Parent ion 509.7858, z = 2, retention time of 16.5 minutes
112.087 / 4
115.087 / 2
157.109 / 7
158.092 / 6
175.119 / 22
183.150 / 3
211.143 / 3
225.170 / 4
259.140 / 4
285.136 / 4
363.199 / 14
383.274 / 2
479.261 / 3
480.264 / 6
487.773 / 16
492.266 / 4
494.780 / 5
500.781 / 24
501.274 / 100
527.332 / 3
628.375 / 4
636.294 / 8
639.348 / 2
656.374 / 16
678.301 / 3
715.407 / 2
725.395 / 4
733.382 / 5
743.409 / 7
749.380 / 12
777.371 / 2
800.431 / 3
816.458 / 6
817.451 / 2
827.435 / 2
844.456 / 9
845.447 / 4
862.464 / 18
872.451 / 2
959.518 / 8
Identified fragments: imm(R-NH3) 112.087, y1-H2O+ 157.109, y1-NH3+ 158.092, y1+ 175.119, y2-NH3+ 259.140, y3+ 363.199, b3+ 383.274, prec-H2O++ 500.781, prec-NH3++ 501.274, b5+ 527.332, a6+ 628.375, y6+ 636.294, b6-NH3+ 639.348, b6+ 656.374, a7+ 715.407, b7-H2O+ 725.395, b7+ 743.409, y7+ 749.380, a8+ 816.458, b8-NH3+ 827.435, b8+ 844.456, y8-NH3+ 845.447, y8+ 862.464
Potential peptides:
- RLLGSESTR	0.99
Error: +0.3 ppm | Share of listed intensity explained: 79% | Cleavages seen: 7 of 8 | Measured neutral mass: 1017.557 Da | Residues whose order the peaks leave open: G4-S5

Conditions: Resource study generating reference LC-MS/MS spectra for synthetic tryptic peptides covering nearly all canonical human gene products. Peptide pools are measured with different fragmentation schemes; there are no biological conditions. Conditions of this sample: run type: standard. Fragmented by HCD. The peptides are synthetic standards.